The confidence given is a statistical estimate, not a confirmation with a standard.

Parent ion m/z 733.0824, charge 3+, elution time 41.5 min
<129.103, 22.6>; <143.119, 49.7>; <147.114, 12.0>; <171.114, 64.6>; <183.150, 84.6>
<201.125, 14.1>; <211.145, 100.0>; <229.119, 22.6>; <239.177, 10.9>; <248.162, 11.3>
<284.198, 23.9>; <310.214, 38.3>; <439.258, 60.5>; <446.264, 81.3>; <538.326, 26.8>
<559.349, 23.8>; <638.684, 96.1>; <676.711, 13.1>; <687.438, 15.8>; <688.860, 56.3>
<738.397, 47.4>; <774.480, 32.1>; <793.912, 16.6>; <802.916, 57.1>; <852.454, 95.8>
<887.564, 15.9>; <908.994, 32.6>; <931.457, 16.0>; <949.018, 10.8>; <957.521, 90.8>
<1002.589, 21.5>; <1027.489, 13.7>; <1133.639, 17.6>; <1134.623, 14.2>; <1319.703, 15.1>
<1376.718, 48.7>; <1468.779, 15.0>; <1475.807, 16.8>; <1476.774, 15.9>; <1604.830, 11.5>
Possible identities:
1. GLLPLVEVGGEMDLSKLPTTK | confident, 99%
Mass error: +8.1 ppm; Explained intensity: 92%; Cleavages seen: 17 of 20; Source protein: Phosphoenolpyruvate synthase (C3Y92_12885, A0A4P6HLI7)
Ion assignments: 147.114: y1; 248.162: y2; 446.264: y4; 559.349: y5; 687.438: y6; 774.480: y7; 887.564: y8; 1002.589: y9; 1133.639: y10; 1319.703: y12; 1376.718: y13; 688.860: y13(2+); 738.397: y14(2+); 1604.830: y15; 802.916: y15(2+); 852.454: y16(2+); 908.994: y17(2+); 957.521: y18(2+); 638.684: y18(3+); 171.114: b2; 284.198: b3; 129.103: y1-H2O; 793.912: y15-H2O(2+); 949.018: y18-NH3(2+); 143.119: a2; 183.150: internal LP-CO; 201.125: internal LS; 211.145: internal LP; 229.119: internal VE; 310.214: internal PLV; 439.258: internal PLVE; 538.326: internal PLVEV

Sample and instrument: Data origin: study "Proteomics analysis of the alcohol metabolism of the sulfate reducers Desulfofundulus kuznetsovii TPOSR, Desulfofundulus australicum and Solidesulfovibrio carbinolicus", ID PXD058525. The sample: material: cells; genotype: wild type; treatment: electron donor: methanol; dose: 20 mM; medium: sulfate basal medium with cobalt and vitamin B12; time: mid-exponential phase. Protein digestion was performed with trypsin. Acquired on Orbitrap Exploris 480 with HCD.